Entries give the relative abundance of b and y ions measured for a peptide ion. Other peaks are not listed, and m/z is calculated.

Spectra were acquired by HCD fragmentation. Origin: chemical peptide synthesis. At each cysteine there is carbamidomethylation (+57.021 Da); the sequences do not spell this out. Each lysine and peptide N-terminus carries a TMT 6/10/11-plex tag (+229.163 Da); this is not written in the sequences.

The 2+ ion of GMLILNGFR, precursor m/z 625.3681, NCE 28
175.12  72 (y1)
287.19  23 (b1)
379.21  9 (y3)
418.23  36 (b2)
493.25  7 (y4)
531.32  44 (b3)
606.34  26 (y5)
644.40  100 (b4)
719.42  22 (y6)
757.48  48 (b5)
832.50  22 (y7)
871.53  28 (b6)
928.55  28 (b7)
1075.62  24 (b8)

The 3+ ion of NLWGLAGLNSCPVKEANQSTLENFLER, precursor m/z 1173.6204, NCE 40
175.12  53 (y1)
304.16  5 (y2)
344.21  100 (b1)
417.25  5 (y3)
457.30  68 (b2)
564.31  8 (y4)
643.38  32 (b3)
678.36  25 (y5)
700.40  60 (b4)
807.40  9 (y6)
813.48  38 (b5)
884.52  29 (b6)
920.48  8 (y7)
941.54  38 (b7)
954.50  23 (y14^2)
985.06  3 (b14^2)
1021.53  9 (y8)
1049.58  5 (b15^2)
1052.57  13 (y16^2)
1054.62  11 (b8)
1085.10  2 (b16^2)
1108.56  14 (y9)
1132.58  4 (y17^2)
1142.12  4 (b17^2)
1168.67  10 (b9)
1176.10  2 (y18^2)
1233.12  2 (y19^2)
1236.62  7 (y10)
1255.70  5 (b10)
1318.17  2 (y21^2)
1350.66  9 (y11)
1353.69  2 (y22^2)
1415.73  4 (b11)
1421.70  14 (y12)
1438.74  3 (y24^2)
1550.74  10 (y13)
1908.00  2 (y14)

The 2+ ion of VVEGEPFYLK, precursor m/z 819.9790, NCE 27
329.24  100 (b1)
376.28  65 (y1)
428.31  55 (b2)
489.36  30 (y2)
557.35  63 (b3)
614.37  13 (b4)
652.42  15 (y3)
655.86  2 (y9^2)
743.41  83 (b5)
799.49  3 (y4)
840.47  2 (b6)
896.54  61 (y5)
987.53  6 (b7)
1025.59  3 (y6)
1082.61  16 (y7)
1150.60  6 (b8)
1211.65  10 (y8)
1263.68  6 (b9)
1310.72  11 (y9)

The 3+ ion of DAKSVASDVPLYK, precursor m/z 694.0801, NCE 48
345.20  52 (b1)
376.28  66 (y1)
387.25  9 (b3^2)
416.23  22 (b2)
430.77  26 (b4^2)
480.30  22 (b5^2)
515.82  18 (b6^2)
539.34  76 (y2)
559.33  11 (b7^2)
616.85  100 (b8^2)
652.42  28 (y3)
666.38  4 (b9^2)
749.48  37 (y4)
773.49  13 (b3)
848.54  6 (y5)
860.52  10 (b4)
959.59  5 (b5)
1232.69  8 (b8)

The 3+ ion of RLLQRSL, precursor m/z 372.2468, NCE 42
132.10  34 (y1)
193.64  80 (b1^2)
219.13  26 (y2)
250.18  18 (b2^2)
306.72  35 (b3^2)
370.75  56 (b4^2)
375.24  20 (y3)
386.27  22 (b1)
499.36  3 (b2)
503.29  100 (y4)
612.44  11 (b3)
616.38  56 (y5)
729.46  15 (y6)
740.50  12 (b4)

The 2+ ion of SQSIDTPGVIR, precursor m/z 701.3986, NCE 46
175.12  100 (y1)
271.18  31 (y5^2)
288.20  14 (y2)
317.20  39 (b1)
387.27  5 (y3)
444.29  6 (y4)
445.26  40 (b2)
532.29  62 (b3)
541.35  36 (y5)
642.39  51 (y6)
645.38  17 (b4)
757.42  5 (y7)
760.40  90 (b5)
861.45  20 (b6)
870.50  2 (y8)
957.54  2 (y9)
958.50  3 (b7)
1015.53  11 (b8)
1227.68  2 (b10)

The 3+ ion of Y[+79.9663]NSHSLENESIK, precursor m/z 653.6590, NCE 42
376.28  100 (y1)
406.17  53 (b4^2)
449.69  85 (b5^2)
473.20  13 (b1)
489.36  33 (y2)
506.23  9 (b6^2)
570.75  15 (b7^2)
576.39  56 (y3)
587.24  36 (b2)
627.77  9 (b8^2)
674.27  41 (b3)
705.43  27 (y4)
811.33  12 (b4)
819.48  24 (y5)
898.37  3 (b5)
948.52  15 (y6)
1061.60  4 (y7)
1148.64  8 (y8)

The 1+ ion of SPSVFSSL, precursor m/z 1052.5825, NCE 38
219.13  5 (y2)
306.17  2 (y3)
317.20  100 (b1)
414.26  3 (b2)
453.23  2 (y4)
501.29  77 (b3)
600.36  49 (b4)
736.39  4 (y7)
747.42  22 (b5)
834.46  11 (b6)
921.49  3 (b7)

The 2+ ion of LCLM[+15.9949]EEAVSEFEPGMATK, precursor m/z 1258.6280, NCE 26
343.25  9 (b1)
376.28  18 (y1)
477.32  15 (y2)
503.28  6 (b2)
548.36  16 (y3)
616.37  8 (b3)
763.40  7 (b4)
833.48  100 (y6)
892.45  8 (b5)
962.52  16 (y7)
1021.49  19 (b6)
1092.53  13 (b7)
1109.59  18 (y8)
1191.60  32 (b8)
1238.63  9 (y9)
1278.63  5 (b9)
1325.66  37 (y10)
1407.67  12 (b10)
1424.73  12 (y11)
1495.77  9 (y12)
1554.74  9 (b11)
1683.78  25 (b12)

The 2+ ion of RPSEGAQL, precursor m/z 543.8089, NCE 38
132.10  15 (y1)
260.16  7 (y2)
350.20  22 (b4^2)
378.71  17 (b5^2)
386.27  20 (b1)
414.23  33 (b6^2)
478.26  100 (b7^2)
699.40  5 (b4)
701.35  6 (y7)
756.42  10 (b5)
827.46  31 (b6)
955.52  11 (b7)

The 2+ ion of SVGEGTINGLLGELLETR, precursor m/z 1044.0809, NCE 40
175.12  52 (y1)
276.17  92 (y2)
317.20  100 (b1)
405.21  11 (y3)
416.27  46 (b2)
473.29  30 (b3)
518.29  16 (y4)
602.33  49 (b4)
631.38  48 (y5)
659.36  25 (b5)
760.40  67 (b6)
817.44  24 (y7)
873.49  29 (b7)
930.53  27 (y8)
987.53  33 (b8)
1043.61  25 (y9)
1100.63  32 (y10)
1157.64  38 (b10)
1214.67  35 (y11)
1270.72  11 (b11)
1327.74  27 (b12)
1428.81  16 (y13)
1456.78  16 (b13)
1485.83  44 (y14)
1569.87  6 (b14)
1614.87  10 (y15)
1671.89  35 (y16)
1770.96  14 (y17)
1812.00  3 (b16)

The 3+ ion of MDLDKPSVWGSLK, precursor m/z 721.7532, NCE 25
361.21  5 (b1)
376.28  9 (y1)
476.24  19 (b2)
489.36  4 (y2)
531.31  24 (b5^2)
551.83  2 (y8^2)
576.39  4 (y3)
579.83  2 (b6^2)
623.35  8 (b7^2)
633.41  19 (y4)
672.88  34 (b8^2)
704.35  61 (b4)
730.46  100 (y9^2)
765.92  22 (b9^2)
787.97  3 (y10^2)
794.43  7 (b10^2)
819.49  22 (y5)
837.95  7 (b11^2)
844.51  30 (y11^2)
902.02  9 (y12^2)
918.56  2 (y6)
1005.59  23 (y7)
1102.65  12 (y8)

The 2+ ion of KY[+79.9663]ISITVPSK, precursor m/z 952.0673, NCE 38
376.28  28 (y1)
463.31  5 (y2)
560.36  100 (y3)
572.33  3 (b5^2)
587.43  17 (b1)
622.86  5 (b6^2)
659.43  12 (y4)
672.39  4 (b7^2)
760.48  12 (y5)
830.46  7 (b2)
943.54  14 (b3)
960.59  9 (y7)
1030.57  4 (b4)
1143.66  7 (b5)
1244.71  7 (b6)
1316.71  4 (y9)
1343.77  11 (b7)

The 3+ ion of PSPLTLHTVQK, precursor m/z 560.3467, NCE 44
376.28  100 (y1)
414.26  87 (b2)
421.26  3 (y5^2)
504.33  72 (y2)
511.31  4 (b3)
538.82  4 (b8^2)
603.40  55 (y3)
624.39  66 (b4)
633.39  3 (y9^2)
704.45  53 (y4)
725.44  100 (b5)
838.52  37 (b6)
841.51  8 (y5)
1055.64  3 (y7)
1303.76  3 (b10)